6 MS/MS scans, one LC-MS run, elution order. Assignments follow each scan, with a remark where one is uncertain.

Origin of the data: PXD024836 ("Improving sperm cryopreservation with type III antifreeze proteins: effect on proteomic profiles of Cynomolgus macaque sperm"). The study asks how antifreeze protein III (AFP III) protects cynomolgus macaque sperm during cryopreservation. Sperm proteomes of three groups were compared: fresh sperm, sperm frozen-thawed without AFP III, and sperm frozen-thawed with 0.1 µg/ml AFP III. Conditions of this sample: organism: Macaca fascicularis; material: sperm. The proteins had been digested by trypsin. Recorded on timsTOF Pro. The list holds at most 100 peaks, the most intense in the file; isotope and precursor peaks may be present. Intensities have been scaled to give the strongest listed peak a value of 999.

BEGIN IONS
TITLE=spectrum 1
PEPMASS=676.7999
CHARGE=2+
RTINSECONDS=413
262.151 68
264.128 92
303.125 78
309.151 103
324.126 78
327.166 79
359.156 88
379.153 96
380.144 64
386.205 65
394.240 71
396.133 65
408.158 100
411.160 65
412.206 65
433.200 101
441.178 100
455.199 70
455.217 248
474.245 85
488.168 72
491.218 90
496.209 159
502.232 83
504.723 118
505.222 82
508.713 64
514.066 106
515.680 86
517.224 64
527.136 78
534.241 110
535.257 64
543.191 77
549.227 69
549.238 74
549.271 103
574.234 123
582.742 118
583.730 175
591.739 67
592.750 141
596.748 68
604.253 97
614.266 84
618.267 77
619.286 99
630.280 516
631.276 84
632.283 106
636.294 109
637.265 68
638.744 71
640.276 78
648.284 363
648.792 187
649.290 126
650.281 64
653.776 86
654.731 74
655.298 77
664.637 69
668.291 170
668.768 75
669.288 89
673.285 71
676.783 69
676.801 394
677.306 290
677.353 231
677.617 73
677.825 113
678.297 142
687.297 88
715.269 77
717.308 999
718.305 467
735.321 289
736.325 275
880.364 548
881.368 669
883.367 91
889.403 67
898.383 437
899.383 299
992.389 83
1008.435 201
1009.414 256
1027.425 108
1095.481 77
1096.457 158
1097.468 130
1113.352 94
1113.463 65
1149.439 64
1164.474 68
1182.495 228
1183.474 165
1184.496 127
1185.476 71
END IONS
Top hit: unidentified

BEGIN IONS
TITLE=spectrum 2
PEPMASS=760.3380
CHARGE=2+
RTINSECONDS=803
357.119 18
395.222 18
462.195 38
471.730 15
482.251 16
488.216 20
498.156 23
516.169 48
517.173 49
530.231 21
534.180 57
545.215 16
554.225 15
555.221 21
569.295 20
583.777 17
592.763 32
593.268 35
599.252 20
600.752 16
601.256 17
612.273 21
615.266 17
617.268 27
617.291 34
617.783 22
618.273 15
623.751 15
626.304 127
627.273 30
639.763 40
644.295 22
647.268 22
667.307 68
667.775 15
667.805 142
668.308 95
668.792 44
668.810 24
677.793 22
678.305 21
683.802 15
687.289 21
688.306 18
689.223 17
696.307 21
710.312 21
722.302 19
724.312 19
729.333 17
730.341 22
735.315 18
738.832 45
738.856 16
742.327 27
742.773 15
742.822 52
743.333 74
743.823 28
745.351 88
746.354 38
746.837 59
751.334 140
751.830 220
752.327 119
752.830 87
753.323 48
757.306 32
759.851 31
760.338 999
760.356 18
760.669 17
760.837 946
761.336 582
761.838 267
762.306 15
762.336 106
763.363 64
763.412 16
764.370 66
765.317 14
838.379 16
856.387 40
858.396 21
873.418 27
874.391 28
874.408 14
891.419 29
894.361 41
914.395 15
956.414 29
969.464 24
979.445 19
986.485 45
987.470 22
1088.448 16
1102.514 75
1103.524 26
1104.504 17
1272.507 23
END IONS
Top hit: GET[Dehydrated]MDLQHGSSFTK - 0.55; else GETMD[Dehydrated]LQHGSSFTK - 0.25
Localization is not certain.
Peak annotations (best match):
y3 +FTK	395.222
y4 +S	482.251
y5 +S	569.295
y6 +G	626.304
y7 +H	763.363
y8 +Q	891.419
y12++	667.307
b5	516.169
b7 +LQ	757.306
b8 +H	894.361
b12	1272.507
b13++ +T	687.289
y7-H2O	745.351
y8-H2O	873.418
y8-NH3	874.408
y9-H2O	986.485
y9-NH3	987.470
y10-NH3	1102.514
y11-NH3++	617.268
b5-H2O	498.156
b11-H2O++	554.225
p-H2O++	751.334
p-NH3++	751.830
p++	760.338
y7-H2O isotope	746.354
p-NH3++ isotope	752.327
p-NH3++ 2nd isotope	752.830
p++ isotope	760.837
p++ 2nd isotope	761.336
p++ 3rd isotope	761.838
y10-NH3 isotope	1103.524

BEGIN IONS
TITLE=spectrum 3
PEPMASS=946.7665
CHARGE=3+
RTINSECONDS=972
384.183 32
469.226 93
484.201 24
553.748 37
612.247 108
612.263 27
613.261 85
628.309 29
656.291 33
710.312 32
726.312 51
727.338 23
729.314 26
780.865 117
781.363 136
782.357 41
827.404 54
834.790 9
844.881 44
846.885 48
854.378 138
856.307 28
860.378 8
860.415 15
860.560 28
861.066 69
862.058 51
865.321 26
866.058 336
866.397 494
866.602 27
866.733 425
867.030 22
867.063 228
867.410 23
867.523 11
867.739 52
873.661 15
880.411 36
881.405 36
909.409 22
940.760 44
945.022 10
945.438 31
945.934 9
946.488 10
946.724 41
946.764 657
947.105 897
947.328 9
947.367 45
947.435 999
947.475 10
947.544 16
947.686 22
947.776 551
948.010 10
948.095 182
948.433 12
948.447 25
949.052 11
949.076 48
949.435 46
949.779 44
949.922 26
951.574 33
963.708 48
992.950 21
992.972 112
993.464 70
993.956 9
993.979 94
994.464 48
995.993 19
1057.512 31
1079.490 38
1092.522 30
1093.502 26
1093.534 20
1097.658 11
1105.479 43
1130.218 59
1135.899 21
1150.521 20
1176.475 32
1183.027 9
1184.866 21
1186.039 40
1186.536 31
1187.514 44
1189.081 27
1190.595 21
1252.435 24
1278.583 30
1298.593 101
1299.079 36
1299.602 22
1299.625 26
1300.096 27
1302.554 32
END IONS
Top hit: LEPEGEAQPQAQPETKPEGT[Dehydrated]AM[Oxidation]QMSR - 0.15; else LEPEGEAQPQAQPETKPEGTAM[Oxidation]QMS[Dehydrated]R - 0.10; else LEPEGEAQPQAQPETKPE[Dehydrated]GTAM[Oxidation]QMSR - 0.10; else LEPEGEAQPQAQPETKPE[Dehydrated]GTAMQM[Oxidation]SR - 0.05
Localization is not certain.
Peak annotations (best match):
y10	1105.479
y14++	780.865
y15++ +Q	844.881
y16++ +A	880.411
y18++ +PQ	992.972
y20++ +AQ	1092.522
y24++	1298.593
y24+++	866.058
b4	469.226
b8	854.378
b10 +PQ	1079.490
b11 +A	1150.521
b12 +Q	1278.583
p-H2O+++	940.760
p+++	946.764
int PEGEA	484.201
int PEGEAQ	612.263
y14++ isotope	781.363
y24+++ isotope	866.397
y24+++ 2nd isotope	866.733
y24+++ 3rd isotope	867.063
p+++ isotope	947.105
p+++ 2nd isotope	947.435

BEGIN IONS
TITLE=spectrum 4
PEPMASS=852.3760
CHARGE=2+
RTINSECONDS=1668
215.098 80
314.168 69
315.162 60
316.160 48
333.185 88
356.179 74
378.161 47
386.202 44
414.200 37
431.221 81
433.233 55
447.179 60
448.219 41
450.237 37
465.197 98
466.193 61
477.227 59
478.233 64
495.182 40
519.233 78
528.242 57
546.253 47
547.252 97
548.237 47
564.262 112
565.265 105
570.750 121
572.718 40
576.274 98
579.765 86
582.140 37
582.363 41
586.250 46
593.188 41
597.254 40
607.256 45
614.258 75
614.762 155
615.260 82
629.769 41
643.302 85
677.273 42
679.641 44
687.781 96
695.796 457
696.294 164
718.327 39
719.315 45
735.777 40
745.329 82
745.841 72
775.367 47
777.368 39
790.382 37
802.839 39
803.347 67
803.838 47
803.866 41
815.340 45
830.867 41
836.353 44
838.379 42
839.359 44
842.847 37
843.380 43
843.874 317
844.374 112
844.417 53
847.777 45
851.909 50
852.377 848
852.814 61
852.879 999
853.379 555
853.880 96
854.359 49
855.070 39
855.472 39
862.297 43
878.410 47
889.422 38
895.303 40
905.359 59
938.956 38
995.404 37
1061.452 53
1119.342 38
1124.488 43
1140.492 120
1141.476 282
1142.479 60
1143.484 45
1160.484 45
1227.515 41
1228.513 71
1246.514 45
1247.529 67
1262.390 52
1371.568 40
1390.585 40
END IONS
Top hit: VDVYSPGD[Dehydrated]NQAQDWK - 0.60; else VDVYS[Dehydrated]PGDNQAQDWK - 0.10
Localization is not certain.
Peak annotations (best match):
y2 +WK	333.185
y3 +D	448.219
y4 +Q	576.274
y6 +QA	775.367
y7 +N	889.422
y10 +PGD[Dehydrated]	1140.492
y10++	570.750
y11 +S	1227.515
y11++	614.258
y12 +Y	1390.585
y12++	695.796
y13++ +V	745.329
y14++ +D	802.839
b2 +VD	215.098
b3 +V	314.168
b4 +Y	477.227
b5 +S	564.262
b7 +PG	718.327
b8 +D[Dehydrated]	815.340
b13	1371.568
y2-NH3	316.160
b5-H2O	546.253
b6-H2O	643.302
p-H2O++	843.380
p-NH3++	843.874
p++	852.377
int DVY	378.161
y12++ isotope	696.294
y14++ isotope	803.347
p-NH3++ isotope	844.374
p++ isotope	852.879
p++ 2nd isotope	853.379
p++ 3rd isotope	853.880

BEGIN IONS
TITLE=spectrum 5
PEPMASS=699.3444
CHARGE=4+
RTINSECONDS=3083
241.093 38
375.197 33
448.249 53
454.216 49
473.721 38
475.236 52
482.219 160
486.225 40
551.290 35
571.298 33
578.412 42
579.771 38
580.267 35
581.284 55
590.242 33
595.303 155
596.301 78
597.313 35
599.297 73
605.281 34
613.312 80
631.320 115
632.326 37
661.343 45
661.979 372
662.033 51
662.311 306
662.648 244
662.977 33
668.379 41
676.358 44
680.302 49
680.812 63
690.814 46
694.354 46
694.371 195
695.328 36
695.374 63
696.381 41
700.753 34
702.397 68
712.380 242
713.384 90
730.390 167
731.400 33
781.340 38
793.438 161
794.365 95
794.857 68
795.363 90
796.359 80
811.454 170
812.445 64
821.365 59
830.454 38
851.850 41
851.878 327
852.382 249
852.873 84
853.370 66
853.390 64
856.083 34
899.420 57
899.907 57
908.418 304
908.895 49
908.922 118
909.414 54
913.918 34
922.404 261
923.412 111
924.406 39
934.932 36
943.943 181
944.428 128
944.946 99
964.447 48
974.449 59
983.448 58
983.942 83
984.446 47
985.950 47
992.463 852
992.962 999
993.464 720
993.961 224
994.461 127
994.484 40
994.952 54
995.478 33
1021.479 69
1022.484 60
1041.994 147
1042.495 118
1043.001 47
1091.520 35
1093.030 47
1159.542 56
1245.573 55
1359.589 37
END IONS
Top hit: IVST[Dehydrated]TEVVPALDDLNSHVTC[Carbamidomethyl]SVYHR - 0.35; else IVSTT[Dehydrated]EVVPALDDLNSHVTC[Carbamidomethyl]SVYHR - 0.35; else IVSTTE[Dehydrated]VVPALDDLNSHVTC[Carbamidomethyl]SVYHR - 0.10; else IVS[Dehydrated]TTEVVPALDDLNSHVTC[Carbamidomethyl]SVYHR - 0.05
Localization is not certain.
Peak annotations (best match):
y3 +YHR	475.236
y5 +SV	661.343
y6 +C[Carbamidomethyl]	821.365
y7 +T	922.404
y8 +V	1021.479
y9++ +H	579.771
y10 +S	1245.573
y11 +N	1359.589
y11++	680.302
y13++ +DL	794.365
y14++ +D	851.878
y15++ +L	908.418
y16++ +A	943.943
y17++ +P	992.463
y17+++	661.979
y18++ +V	1041.994
y19++ +V	1091.520
b6	613.312
b7 +V	712.380
b8 +V	811.454
y15-H2O++	899.420
y15-NH3++	899.907
y16-H2O++	934.932
y17-H2O++	983.448
y17-NH3++	983.942
b6-H2O	595.303
b7-H2O	694.371
b8-H2O	793.438
b6-H2O isotope	596.301
y17+++ isotope	662.311
y17+++ 2nd isotope	662.648
y17+++ 3rd isotope	662.977
b7-H2O isotope	695.374
b7-H2O 2nd isotope	696.381
b7 isotope	713.384
y14++ isotope	852.382
y15++ isotope	908.922
y7 isotope	923.412
y17-NH3++ isotope	984.446
y17++ isotope	992.962
y17++ 2nd isotope	993.464
y17++ 3rd isotope	993.961
y8 isotope	1022.484
y18++ isotope	1042.495
y18++ 2nd isotope	1043.001

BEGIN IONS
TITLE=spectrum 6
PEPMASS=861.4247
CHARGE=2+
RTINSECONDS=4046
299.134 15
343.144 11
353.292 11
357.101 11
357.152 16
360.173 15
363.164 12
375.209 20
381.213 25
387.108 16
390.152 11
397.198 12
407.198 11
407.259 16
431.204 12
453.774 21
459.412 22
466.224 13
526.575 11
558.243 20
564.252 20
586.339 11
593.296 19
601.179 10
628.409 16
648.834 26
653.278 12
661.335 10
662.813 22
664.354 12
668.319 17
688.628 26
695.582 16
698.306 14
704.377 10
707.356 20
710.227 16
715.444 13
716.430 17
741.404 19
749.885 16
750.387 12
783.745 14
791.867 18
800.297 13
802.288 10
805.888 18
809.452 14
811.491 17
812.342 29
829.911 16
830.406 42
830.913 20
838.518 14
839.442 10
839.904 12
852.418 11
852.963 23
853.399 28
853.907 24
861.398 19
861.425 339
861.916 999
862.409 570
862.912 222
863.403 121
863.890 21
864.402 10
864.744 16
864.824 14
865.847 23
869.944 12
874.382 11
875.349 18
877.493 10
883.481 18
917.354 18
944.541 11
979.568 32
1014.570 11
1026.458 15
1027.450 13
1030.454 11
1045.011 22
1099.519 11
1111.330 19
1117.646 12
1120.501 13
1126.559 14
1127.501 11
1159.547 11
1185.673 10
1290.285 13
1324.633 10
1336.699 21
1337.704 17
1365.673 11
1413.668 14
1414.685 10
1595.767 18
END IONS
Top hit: C[Pyro-carbamidomethyl]VFSEHGLLTTIAYK - 0.30
Peak annotations:
y3 +AYK	381.213
y9	979.568
b3 +C[Pyro-carbamidomethyl]VF	390.152
b7	800.297
b9 +LL	1026.458
b10 +T	1127.501
b10++	564.252
a10	1099.519
p-H2O++	852.418
p++	861.425